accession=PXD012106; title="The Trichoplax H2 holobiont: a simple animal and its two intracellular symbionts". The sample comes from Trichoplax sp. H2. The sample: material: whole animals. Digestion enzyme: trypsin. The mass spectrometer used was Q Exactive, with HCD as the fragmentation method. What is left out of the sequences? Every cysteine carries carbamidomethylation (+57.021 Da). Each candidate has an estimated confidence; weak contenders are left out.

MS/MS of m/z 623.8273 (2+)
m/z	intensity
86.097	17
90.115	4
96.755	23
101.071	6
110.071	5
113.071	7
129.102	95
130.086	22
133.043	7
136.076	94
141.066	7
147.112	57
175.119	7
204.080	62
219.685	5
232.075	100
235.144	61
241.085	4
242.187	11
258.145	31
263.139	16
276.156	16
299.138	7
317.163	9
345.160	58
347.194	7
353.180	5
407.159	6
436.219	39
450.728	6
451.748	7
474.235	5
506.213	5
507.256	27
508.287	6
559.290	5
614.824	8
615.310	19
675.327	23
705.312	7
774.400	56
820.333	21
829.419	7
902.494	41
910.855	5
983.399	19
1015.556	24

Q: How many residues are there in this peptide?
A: Residue count: 11.

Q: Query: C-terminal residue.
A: That is lysine (K).

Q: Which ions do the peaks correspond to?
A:
ion	m/z
b2	232.075
y1-H2O	129.102
a2	204.080
b3	345.160
y1	147.112
y7	774.400
y8	902.494
y2-H2O	258.145
y6	675.327
y1-NH3	130.086
prec-NH3++	615.310
imm(L/I)	86.097
y2	276.156
int(IK)	242.187
a3	317.163
prec-H2O++	614.824
y3	347.194
a1	133.043
y8++	451.748
b7	829.419
y9++	508.287
b8++	450.728
imm(Q)	101.071

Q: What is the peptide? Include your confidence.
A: {"CAIKVEQAAEK": "99%"}

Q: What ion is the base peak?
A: Assignment for m/z 232.075: b2, i.e. the first 2 residues (CA), charge 1+.

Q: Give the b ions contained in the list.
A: b2, b3, b7 and b8.

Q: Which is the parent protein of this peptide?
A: AP complex subunit beta (TRIADDRAFT_57237, B3RYW3, Trichoplax adhaerens), residues 377 to 387.

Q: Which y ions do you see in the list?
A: y1, y2, y3, y6, y7, y8 and y9.